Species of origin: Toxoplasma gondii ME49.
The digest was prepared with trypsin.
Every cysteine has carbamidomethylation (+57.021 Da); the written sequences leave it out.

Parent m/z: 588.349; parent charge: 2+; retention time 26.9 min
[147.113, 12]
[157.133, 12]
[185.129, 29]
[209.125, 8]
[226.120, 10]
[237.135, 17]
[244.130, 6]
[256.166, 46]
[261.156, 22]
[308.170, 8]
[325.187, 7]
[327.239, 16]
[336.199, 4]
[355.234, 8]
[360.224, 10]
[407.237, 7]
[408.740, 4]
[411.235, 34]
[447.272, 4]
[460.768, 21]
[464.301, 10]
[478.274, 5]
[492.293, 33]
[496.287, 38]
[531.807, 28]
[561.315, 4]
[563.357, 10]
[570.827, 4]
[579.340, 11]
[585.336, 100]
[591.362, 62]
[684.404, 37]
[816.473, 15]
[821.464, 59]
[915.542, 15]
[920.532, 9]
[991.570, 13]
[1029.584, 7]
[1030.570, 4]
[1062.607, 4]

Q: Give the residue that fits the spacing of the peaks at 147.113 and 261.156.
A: The match is asparagine (N): gap 114.043, residue mass 114.043.

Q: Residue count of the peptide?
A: It contains 11 residues.

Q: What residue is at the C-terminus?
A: Residue: lysine (K).

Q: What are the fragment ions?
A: y1 at 147.113; a2 at 157.133; b2 at 185.129; internal PQ at 226.120; internal VH at 237.135; y2-NH3 at 244.130; b3 at 256.166; y2 at 261.156; internal AVH at 308.170; internal VPQ at 325.187; a4 at 327.239; b4 at 355.234; y3 at 360.224; internal AVHV at 407.237; b8²⁺ at 408.740; y7²⁺ at 411.235; y8²⁺ at 460.768; a5 at 464.301; b5 at 492.293; y9²⁺ at 496.287; y10²⁺ at 531.807; precursor-H2O²⁺ at 579.340; y5 at 585.336; b6 at 591.362; y6 at 684.404; b8 at 816.473; y7 at 821.464; b9 at 915.542; y8 at 920.532; y9 at 991.570; b10 at 1029.584; y10 at 1062.607

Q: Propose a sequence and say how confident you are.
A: LAAVHVPQVNK (0.99)

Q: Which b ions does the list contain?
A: b2, b3, b4, b5, b6, b8, b9 and b10.

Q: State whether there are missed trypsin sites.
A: No missed cleavages.

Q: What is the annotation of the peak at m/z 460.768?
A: m/z 460.768 is y8²⁺: the last 8 residues (VHVPQVNK), charge 2+.

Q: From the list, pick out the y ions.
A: y1, y2, y3, y5, y6, y7, y8, y9 and y10.